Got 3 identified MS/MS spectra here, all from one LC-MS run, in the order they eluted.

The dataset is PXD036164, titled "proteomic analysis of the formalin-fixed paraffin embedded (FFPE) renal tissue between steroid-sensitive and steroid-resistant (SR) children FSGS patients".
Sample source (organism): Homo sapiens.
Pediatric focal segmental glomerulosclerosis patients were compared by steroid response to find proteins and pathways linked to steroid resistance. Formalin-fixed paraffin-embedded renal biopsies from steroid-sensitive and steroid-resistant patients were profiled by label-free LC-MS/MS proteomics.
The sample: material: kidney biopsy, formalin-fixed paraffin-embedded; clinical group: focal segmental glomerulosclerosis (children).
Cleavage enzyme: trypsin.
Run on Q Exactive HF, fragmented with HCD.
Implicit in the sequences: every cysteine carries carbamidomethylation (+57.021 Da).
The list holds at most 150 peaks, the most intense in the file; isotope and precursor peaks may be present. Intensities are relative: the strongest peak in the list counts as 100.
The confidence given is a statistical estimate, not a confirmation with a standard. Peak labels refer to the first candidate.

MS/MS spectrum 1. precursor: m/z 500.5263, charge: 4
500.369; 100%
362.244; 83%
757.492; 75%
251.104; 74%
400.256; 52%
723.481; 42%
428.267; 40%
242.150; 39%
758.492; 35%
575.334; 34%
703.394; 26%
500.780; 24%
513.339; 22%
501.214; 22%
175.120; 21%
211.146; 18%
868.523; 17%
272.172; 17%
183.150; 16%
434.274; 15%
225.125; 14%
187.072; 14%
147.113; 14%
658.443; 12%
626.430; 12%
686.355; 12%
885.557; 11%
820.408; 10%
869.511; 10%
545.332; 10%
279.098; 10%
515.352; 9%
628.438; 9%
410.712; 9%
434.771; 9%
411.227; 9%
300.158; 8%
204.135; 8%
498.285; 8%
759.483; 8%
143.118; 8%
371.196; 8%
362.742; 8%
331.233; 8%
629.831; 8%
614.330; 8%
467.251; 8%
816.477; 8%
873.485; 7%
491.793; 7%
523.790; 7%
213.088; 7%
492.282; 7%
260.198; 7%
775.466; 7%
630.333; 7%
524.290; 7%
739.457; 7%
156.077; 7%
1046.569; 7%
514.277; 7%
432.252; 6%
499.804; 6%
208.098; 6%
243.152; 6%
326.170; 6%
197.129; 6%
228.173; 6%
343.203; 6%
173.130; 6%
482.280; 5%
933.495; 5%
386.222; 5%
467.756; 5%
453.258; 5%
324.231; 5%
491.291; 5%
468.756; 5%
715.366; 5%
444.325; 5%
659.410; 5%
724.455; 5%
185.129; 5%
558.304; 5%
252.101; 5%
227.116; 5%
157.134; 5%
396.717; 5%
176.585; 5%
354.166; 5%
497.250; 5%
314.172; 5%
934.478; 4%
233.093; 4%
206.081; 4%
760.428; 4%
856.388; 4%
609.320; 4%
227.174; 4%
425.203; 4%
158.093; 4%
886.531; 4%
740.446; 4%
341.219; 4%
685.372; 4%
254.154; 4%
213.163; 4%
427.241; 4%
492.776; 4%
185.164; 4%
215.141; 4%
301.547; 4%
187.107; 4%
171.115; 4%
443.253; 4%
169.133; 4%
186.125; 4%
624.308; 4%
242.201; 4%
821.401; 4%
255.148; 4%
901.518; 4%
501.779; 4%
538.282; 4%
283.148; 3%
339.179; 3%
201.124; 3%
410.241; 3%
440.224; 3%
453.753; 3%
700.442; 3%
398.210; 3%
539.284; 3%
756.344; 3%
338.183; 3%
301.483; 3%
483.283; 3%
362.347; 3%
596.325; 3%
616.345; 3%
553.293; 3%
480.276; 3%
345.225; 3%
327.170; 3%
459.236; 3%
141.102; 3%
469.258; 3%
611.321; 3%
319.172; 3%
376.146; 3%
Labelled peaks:
175.120: y1
272.172: y2
820.408: b7
410.712: b7++
143.118: a2
629.831: b11++
467.251: b8++
523.790: b9++
630.333: b11++ iso1
524.290: b9++ iso1
1046.569: b9
514.277: y4
933.495: b8
386.222: y3
467.756: b8++ iso1
497.250: y4-NH3
934.478: y16-H2O++
158.093: y1-NH3
171.115: b2
255.148: y2-NH3
What it could be:
1. LGFHEVHILPDINQNPR | 0.90
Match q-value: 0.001 | Residues whose order the peaks leave open: L1-G2, F3-H7, P10-D11, I12-N13

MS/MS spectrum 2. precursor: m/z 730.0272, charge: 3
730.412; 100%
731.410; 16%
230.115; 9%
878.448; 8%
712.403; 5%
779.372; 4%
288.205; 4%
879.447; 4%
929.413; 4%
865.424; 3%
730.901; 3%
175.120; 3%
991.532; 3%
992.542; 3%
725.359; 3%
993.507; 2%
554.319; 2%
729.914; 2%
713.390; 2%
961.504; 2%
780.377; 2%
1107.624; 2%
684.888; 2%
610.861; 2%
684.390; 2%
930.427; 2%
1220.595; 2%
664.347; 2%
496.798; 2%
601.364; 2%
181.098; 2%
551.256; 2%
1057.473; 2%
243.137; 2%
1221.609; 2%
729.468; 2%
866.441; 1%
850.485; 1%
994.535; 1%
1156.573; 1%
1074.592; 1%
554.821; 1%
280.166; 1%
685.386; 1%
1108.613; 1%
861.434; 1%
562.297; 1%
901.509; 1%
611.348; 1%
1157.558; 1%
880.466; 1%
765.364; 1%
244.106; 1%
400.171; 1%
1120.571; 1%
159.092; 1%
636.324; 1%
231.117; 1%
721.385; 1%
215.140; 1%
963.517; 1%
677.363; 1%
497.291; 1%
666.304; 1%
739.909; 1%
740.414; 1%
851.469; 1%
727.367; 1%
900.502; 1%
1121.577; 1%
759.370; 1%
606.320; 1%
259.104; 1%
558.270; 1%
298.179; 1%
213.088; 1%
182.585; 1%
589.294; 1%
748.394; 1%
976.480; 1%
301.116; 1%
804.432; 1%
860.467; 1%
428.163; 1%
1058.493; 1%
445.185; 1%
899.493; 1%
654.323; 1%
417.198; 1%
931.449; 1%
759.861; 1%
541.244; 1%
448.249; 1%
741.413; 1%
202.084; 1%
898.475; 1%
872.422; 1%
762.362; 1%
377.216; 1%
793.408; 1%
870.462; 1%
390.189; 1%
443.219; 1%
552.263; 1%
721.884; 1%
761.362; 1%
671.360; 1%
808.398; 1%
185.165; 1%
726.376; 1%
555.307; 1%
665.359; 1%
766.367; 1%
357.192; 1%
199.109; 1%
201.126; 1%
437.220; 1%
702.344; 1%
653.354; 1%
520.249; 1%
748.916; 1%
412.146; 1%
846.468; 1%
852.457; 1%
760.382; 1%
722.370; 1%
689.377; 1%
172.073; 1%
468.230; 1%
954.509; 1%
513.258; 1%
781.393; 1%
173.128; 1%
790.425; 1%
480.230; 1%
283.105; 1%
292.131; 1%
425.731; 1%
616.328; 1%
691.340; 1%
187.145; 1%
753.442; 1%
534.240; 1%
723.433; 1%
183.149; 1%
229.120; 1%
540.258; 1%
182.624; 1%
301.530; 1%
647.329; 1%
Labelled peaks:
929.413: y8
865.424: y8-CH4SO
175.120: y1
725.359: y6
1057.473: y9
562.297: y5
159.092: imm. W
759.370: y13++
259.104: b3
558.270: b5
428.163: b4-NH3
445.185: b4
654.323: b6-NH3
541.244: b5-NH3
448.249: y4
202.084: b2
377.216: y3
671.360: b6
808.398: y7-CH4SO
653.354: b6-H2O
540.258: b5-H2O
What it could be:
1. SNGWILPTVYQGM[Oxidation]YNATTR | 0.99
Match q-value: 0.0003 | Residues whose order the peaks leave open: S1-N2, P7-Y10, G12-M13

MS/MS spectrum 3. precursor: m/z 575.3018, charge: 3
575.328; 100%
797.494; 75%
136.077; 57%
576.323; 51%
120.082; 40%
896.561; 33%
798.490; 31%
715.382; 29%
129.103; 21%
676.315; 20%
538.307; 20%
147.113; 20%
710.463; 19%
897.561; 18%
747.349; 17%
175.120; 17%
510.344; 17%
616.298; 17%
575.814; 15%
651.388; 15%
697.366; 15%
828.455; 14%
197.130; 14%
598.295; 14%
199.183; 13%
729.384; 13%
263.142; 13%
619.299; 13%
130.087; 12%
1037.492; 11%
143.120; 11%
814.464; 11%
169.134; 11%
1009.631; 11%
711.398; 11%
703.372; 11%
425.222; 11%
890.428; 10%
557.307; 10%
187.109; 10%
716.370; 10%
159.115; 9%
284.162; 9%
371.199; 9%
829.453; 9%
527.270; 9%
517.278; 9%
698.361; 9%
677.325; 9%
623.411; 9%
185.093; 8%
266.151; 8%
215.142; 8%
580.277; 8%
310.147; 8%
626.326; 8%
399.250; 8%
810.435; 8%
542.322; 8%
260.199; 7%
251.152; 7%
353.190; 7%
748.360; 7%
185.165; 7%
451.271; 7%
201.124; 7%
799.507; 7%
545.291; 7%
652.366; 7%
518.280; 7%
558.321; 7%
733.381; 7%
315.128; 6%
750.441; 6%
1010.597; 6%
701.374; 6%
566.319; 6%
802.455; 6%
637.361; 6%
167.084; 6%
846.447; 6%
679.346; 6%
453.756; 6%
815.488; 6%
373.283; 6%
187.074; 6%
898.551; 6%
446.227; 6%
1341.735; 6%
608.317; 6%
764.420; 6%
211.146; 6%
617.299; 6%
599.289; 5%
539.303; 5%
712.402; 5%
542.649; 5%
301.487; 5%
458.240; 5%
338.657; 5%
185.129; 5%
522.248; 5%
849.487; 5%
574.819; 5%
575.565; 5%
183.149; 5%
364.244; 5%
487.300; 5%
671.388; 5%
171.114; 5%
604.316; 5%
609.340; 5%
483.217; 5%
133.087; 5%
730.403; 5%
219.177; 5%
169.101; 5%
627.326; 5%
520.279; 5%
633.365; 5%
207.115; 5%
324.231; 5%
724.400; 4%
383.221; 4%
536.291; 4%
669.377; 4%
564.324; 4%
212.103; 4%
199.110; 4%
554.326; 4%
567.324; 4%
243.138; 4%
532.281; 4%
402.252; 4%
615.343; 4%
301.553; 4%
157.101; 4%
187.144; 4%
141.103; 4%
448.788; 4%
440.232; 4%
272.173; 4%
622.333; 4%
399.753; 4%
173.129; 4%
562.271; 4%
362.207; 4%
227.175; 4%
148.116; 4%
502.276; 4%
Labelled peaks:
136.077: imm. Y
129.103: y1-H2O
676.315: y6
147.113: y1
747.349: y7
619.299: y5
130.087: y1-NH3
814.464: b7
310.147: y5++
338.657: y6++
487.300: b4
362.207: y3
148.116: y1 iso1
What it could be:
1. YPLLLDVYAGPCSQK | 0.90
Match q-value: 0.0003 | Residues whose order the peaks leave open: Y1-L4, L5-V7, P11-C12, S13-Q14
Another precursor seems to contribute: VPSVSSSALVSSLHLLK, charge 3, m/z 575.34; its peaks: b2 197.130, y2 260.199, b3 284.162, y3 373.283, y4 510.344, y6 710.463, y7 797.494, b9 828.455, y8 896.561